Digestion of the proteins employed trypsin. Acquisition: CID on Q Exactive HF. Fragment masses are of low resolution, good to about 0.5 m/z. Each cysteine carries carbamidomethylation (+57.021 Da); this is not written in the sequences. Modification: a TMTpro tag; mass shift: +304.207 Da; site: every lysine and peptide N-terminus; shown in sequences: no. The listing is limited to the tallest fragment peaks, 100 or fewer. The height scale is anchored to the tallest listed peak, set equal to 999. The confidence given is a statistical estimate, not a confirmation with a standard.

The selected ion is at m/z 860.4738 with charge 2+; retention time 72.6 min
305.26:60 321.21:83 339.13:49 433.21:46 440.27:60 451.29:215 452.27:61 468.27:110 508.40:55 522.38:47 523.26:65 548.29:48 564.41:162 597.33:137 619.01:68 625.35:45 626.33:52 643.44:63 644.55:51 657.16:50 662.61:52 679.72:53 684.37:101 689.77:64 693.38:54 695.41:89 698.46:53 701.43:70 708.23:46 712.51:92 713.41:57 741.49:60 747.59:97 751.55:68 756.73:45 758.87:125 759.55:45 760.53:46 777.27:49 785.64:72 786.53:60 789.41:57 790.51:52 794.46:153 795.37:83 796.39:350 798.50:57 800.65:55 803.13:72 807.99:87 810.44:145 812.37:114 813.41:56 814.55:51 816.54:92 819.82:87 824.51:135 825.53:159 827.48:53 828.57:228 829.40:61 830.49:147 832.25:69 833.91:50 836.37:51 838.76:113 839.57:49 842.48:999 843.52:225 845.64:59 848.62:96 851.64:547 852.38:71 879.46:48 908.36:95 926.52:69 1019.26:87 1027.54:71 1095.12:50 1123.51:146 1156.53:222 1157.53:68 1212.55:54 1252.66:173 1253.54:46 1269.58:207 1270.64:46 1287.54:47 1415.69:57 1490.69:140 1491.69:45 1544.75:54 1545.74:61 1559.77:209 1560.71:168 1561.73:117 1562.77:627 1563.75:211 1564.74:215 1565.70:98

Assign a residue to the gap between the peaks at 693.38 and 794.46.
The observed gap, 101.08, agrees with the residue mass of threonine (T), 101.05.

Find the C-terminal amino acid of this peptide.
Lysine (K).

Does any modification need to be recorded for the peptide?
No modifications to list.

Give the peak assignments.
y1 (451.29), y2 (564.41), y3 (693.38), y4 (794.46), y7 (1123.51), y8 (1252.66), b1 (468.27), b2 (597.33), b3 (684.37), b4 (812.37), b5 (926.52), b6 (1027.54), b7 (1156.53), b8 (1269.58), y1-H2O (433.21), a1 (440.27), b5-H2O or y5 (908.36), precursor-H2O(2+) (851.64), y1 13C (452.27), b4 13C (813.41), b7 13C (1157.53), y8 13C (1253.54), b8 13C (1270.64)

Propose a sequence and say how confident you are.
YESQNTELK
Estimated probability: 0.99
Other contenders: -